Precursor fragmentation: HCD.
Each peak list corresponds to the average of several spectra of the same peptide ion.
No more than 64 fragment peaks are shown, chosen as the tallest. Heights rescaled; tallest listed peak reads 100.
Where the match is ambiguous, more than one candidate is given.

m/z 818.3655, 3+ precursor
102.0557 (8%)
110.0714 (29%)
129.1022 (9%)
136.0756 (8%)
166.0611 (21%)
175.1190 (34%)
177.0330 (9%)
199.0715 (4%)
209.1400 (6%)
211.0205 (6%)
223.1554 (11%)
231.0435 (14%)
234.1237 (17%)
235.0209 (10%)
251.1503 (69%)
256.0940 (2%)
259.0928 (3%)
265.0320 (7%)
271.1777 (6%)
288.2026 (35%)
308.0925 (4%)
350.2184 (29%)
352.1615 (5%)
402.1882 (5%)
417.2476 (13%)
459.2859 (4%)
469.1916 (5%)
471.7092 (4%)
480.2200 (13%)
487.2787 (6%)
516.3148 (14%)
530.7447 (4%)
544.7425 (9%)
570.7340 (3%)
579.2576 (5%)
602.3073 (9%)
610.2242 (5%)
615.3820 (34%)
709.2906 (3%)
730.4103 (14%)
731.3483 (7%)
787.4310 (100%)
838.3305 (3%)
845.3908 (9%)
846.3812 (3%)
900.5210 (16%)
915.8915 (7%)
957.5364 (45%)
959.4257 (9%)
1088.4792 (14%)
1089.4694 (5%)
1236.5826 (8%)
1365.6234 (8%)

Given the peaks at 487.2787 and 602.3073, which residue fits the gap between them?
With a residue mass of 115.0269, aspartate (D) matches the gap of 115.0286.

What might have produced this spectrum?
LHVHDENNEC(+305.07)GIGDVVEIR
Probability: 0.99

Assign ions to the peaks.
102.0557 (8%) [E immonium]
110.0714 (29%) [H immonium]
129.1022 (9%) [?]
136.0756 (8%) [?]
166.0611 (21%) [?]
175.1190 (34%) [y1+]
177.0330 (9%) [?]
199.0715 (4%) [?]
209.1400 (6%) [?]
211.0205 (6%) [?]
223.1554 (11%) [a2+]
231.0435 (14%) [?]
234.1237 (17%) [?]
235.0209 (10%) [?]
251.1503 (69%) [b2+]
256.0940 (2%) [?]
259.0928 (3%) [?]
265.0320 (7%) [?]
271.1777 (6%) [y2-NH3+]
288.2026 (35%) [y2+]
308.0925 (4%) [?]
350.2184 (29%) [b3+]
352.1615 (5%) [VHD internal]
402.1882 (5%) [?]
417.2476 (13%) [y3+]
459.2859 (4%) [a4+]
469.1916 (5%) [?]
471.7092 (4%) [b8-NH3++]
480.2200 (13%) [b8++]
487.2787 (6%) [b4+]
516.3148 (14%) [y4+]
530.7447 (4%) [?]
544.7425 (9%) [b9++]
570.7340 (3%) [?]
579.2576 (5%) [?]
602.3073 (9%) [b5+]
610.2242 (5%) [?]
615.3820 (34%) [y5+]
709.2906 (3%) [?]
730.4103 (14%) [y6+]
731.3483 (7%) [b6+]
787.4310 (100%) [y7+]
838.3305 (3%) [?]
845.3908 (9%) [b7+]
846.3812 (3%) [b7+ isotope]
900.5210 (16%) [y8+]
915.8915 (7%) [?]
957.5364 (45%) [y9+]
959.4257 (9%) [b8+]
1088.4792 (14%) [b9+]
1089.4694 (5%) [b9+ isotope]
1236.5826 (8%) [?]
1365.6234 (8%) [y10+]

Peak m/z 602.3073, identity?
m/z 602.3073 is labelled b5+, which refers to the first 5 residues (LHVHD), charge 1+.

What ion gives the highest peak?
At m/z 787.4310: y7+, corresponding to the last 7 residues (GDVVEIR), charge 1+.

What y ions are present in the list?
y1, y2, y3, y4, y5, y6, y7, y8, y9 and y10.

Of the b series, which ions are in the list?
b2, b3, b4, b5, b6, b7, b8 and b9.